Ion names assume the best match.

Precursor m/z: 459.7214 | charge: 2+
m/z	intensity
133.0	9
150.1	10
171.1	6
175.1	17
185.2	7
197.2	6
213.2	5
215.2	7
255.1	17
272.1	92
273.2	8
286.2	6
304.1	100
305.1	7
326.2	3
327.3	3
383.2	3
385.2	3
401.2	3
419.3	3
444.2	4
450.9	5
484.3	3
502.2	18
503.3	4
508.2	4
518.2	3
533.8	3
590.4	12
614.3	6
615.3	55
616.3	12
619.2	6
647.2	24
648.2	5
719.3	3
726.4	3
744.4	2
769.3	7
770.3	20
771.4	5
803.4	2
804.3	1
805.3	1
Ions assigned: y2 at 272.1; y3 at 419.3; b4 at 385.2; b6 at 647.2; y2-NH3 at 255.1; y3-H2O at 401.2; y5-NH3 at 614.3; a6 at 619.2; y1 or b2 at 175.1; precursor-H2O(2+) at 450.9; b6 M+1 at 648.2
Shortlist: {"SSIPDM(+15.99)PR": "80%"}
Neutral mass: 917.428 Da

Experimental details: Proteins were subjected to digestion with trypsin. Instrument: Orbitrap Fusion (fragmentation by HCD). The fragment scans are low resolution (about ±0.5 m/z).